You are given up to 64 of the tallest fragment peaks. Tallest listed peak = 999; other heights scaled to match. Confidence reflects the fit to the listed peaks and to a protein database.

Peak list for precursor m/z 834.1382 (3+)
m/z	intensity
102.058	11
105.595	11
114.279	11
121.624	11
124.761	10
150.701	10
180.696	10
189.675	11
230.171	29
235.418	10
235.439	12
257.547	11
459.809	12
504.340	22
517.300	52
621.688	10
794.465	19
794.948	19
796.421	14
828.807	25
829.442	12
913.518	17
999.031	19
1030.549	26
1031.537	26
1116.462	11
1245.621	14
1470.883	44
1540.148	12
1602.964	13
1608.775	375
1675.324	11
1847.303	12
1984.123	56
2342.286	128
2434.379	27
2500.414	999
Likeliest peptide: (+229.16)-C(+71.04)IPALDSLK(+229.16)PANEDQK(+229.16)
Confidence: good, 90%
Elemental formula: C101[13C]12H189N24[15N]3O33S
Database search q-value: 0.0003
Organism: Mus musculus
Precursor neutral mass: 2499.393 Da
Peak identities:
ion	m/z
intact tag	230.171
y2	504.340
b2	517.300
y10^2	794.465
b6	913.518
b14^2	999.031
y7	1030.549
b9	1470.883
y14	1984.123
parent	2500.414

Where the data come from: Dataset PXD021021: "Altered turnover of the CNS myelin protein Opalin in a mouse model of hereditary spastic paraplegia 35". The specimen is from Mus musculus. Peptides were generated by digestion with trypsin. The spectra were recorded on LTQ Orbitrap Velos. Fragments with a clear isotope pattern were recalculated as singly charged ions.